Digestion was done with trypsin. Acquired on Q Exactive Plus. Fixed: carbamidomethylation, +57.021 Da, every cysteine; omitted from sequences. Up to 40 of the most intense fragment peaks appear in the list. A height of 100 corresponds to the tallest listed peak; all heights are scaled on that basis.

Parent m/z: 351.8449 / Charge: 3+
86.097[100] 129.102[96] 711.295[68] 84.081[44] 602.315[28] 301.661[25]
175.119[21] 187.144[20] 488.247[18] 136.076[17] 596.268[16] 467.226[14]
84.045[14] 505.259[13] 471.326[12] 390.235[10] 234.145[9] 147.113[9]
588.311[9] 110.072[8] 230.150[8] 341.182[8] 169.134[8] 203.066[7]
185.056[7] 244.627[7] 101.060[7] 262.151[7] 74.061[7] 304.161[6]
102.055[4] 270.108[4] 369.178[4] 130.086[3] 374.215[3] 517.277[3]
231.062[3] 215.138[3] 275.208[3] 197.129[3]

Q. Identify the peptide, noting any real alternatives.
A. LTKDEYER
ID confidence: very high

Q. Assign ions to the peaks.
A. 175.119 [y1]; 304.161 [y2]; 467.226 [y3]; 596.268 [y4]; 711.295 [y5]; 215.138 [b2]; 197.129 [b2-H2O]; 187.144 [a2]; 230.150 [internal TK]; 74.061 [immonium T]; 84.045 [immonium E-H2O]; 84.081 [immonium K-NH3]; 86.097 [immonium L/I]; 102.055 [immonium E]; 136.076 [immonium Y]

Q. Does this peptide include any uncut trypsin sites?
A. Number missed: 1, directly after K3.

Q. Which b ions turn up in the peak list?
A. b2.